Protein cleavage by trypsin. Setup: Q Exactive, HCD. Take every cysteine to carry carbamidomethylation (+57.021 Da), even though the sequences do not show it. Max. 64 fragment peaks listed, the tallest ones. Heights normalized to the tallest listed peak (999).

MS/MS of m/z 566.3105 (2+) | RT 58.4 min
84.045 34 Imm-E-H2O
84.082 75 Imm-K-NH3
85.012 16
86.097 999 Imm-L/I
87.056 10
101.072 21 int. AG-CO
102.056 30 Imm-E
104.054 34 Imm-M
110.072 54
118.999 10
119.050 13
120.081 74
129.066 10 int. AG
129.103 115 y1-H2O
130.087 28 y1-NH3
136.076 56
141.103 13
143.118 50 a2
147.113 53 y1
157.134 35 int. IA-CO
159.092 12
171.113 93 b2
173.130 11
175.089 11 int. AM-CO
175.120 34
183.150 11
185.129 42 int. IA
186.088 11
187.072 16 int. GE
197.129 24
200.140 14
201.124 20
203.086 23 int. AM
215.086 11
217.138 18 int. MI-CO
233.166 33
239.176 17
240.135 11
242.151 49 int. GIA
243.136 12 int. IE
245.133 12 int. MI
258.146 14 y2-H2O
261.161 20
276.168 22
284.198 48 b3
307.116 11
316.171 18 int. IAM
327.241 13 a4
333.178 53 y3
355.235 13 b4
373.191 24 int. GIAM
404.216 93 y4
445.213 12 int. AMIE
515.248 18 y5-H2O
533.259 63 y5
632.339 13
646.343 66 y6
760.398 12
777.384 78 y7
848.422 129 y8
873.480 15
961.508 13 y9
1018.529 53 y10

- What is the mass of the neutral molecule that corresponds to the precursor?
  The calculation (m/z − 1.00728) × 2 returns 1130.606 Da.

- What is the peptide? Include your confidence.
  1) IGIAMIEAGEK (99%)

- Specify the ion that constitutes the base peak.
  Ion Imm-L/I is the peak at m/z 86.097: the immonium ion of leucine or isoleucine.

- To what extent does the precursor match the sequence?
  By calculation the m/z is 566.3075, which means an error of +5.2 ppm.